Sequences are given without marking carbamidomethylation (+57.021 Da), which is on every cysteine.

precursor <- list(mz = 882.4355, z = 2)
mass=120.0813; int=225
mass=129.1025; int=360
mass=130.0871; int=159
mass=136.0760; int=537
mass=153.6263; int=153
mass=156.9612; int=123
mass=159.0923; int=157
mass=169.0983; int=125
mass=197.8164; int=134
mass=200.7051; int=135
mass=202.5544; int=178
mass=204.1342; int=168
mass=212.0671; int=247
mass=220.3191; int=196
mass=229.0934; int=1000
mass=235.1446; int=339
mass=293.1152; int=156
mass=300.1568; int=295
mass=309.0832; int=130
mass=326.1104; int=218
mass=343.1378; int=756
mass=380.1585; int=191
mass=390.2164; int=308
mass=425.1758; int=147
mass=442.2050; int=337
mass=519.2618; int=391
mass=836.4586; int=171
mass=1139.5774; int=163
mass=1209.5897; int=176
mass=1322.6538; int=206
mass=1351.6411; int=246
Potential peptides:
#1 NNNVLADLYEVEWGK (prob. 0.99)
PTMs: none; Molecular formula: C79H118N20O26; Intensity explained: 69%; Bond coverage: 7 of 14; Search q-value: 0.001; Precursor neutral mass: 1762.856 Da
Ions assigned: [(204.1342, "y2"), (390.2164, "y3"), (519.2618, "y4"), (1209.5897, "y10"), (1322.6538, "y11"), (229.0934, "b2"), (343.1378, "b3"), (442.2050, "b4"), (129.1025, "y1-H2O"), (130.0871, "y1-NH3"), (212.0671, "b2-NH3"), (326.1104, "b3-NH3"), (425.1758, "b4-NH3"), (293.1152, "int. YE"), (300.1568, "int. LAD"), (136.0760, "Imm-Y"), (159.0923, "Imm-W")]

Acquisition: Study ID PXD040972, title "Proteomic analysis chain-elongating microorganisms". Conditions of this sample: organism: Clostridium kluyveri-dominated enrichment culture; material: cell pellet; medium: mineral medium. enzyme=trypsin. The peptide ions were fragmented by HCD; the mass spectrometer was Q Exactive.